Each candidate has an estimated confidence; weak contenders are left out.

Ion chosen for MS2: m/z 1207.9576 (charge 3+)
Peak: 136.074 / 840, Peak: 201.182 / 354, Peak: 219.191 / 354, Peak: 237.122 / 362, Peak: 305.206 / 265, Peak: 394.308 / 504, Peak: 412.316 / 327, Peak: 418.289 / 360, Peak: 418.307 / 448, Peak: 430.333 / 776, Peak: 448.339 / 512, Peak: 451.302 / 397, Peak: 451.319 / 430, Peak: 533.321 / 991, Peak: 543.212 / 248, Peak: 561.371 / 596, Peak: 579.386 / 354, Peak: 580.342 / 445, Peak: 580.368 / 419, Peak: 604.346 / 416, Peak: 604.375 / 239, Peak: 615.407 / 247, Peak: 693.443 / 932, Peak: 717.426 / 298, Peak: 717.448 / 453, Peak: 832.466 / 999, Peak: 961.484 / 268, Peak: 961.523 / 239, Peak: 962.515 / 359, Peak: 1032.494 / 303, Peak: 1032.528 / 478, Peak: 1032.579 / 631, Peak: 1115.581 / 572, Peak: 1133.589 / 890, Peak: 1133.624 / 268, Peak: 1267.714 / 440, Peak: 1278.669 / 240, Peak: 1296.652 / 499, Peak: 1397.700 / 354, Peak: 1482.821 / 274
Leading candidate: [+304.2054]-IDAIDEATYTYDYTISGGTGFQEILEK[+304.2054], confident
Chemical formula: C149[13C]14H249N35[15N]2O55; Monoisotopic mass: 3620.8235 Da; Mass error: +7.6 ppm; Explained intensity: 49%; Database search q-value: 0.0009; Stretches of unproven order: A3-I4, A7-T8, Y11-S16, G17-T19, G20-I24
Annotation: 451.319 -> y1; 580.368 -> y2; 693.443 -> y3; 1267.714 -> y8; 1482.821 -> y11; 418.289 -> b1; 533.321 -> b2; 717.448 -> b4; 832.466 -> b5; 961.523 -> b6; 1133.589 -> b8; 1296.652 -> b9; 1397.700 -> b10; 1115.581 -> b8-H2O; 1278.669 -> b9-H2O; 136.074 -> Imm-Y

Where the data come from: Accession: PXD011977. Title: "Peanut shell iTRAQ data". Origin (species): Arachis hypogaea. Cleaved with trypsin. Note that the instrument was TripleTOF 5600.